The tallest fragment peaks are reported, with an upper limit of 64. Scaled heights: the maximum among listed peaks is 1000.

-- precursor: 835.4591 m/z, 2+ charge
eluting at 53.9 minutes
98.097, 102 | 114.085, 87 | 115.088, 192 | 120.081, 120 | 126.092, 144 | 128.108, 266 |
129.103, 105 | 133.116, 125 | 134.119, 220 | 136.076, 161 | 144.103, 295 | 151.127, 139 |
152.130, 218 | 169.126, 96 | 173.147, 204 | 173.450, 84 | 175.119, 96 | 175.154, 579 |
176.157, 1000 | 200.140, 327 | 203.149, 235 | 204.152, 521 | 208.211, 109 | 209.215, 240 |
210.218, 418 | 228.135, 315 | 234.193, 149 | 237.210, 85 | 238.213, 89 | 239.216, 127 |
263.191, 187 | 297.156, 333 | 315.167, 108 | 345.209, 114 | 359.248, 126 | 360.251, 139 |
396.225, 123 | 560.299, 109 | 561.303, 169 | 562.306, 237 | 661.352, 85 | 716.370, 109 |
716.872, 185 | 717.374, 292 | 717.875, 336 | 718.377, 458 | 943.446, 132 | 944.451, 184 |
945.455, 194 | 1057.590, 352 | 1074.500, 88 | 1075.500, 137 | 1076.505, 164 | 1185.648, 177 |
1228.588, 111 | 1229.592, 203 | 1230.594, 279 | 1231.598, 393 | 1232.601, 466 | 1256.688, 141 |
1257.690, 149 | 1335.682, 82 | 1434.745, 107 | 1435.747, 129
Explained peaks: 661.352 y6, 1057.590 y10, 1185.648 y12 +GA, 1256.688 y13 +A, 228.135 b2 +NL, 315.167 b3 +S, 129.103 y1-H2O, 297.156 b3-H2O, 396.225 b4-H2O, 200.140 a2, 1257.690 y13 M+1
Peptide matches: {"NLSVAGAPSLVELNASK": "90%"}
PTMs: none; Elemental formula: C72H124N20O25; Calculated monoisotopic mass: 1668.9046 Da; Precursor mass error: -0.6 ppm; Share of listed intensity explained: 16%; Precursor neutral mass: 1668.904 Da; Residues whose order the peaks leave open: N1-L2, G6-A7, P8-V11, E12-K17

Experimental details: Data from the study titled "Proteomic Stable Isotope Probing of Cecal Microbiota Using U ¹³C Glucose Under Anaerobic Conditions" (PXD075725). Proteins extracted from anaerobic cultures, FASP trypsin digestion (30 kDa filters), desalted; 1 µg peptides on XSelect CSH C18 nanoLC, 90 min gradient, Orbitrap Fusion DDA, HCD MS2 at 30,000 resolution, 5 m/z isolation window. Conditions of this sample: organism: mouse cecal microbiota; treatment: 100% U-13C glucose labelling; medium: deoxygenated M9 medium with 0.3 g/L sodium thioglycolate; setting: anaerobic incubation. Protein cleavage by trypsin. Acquisition: HCD on Orbitrap Fusion Lumos.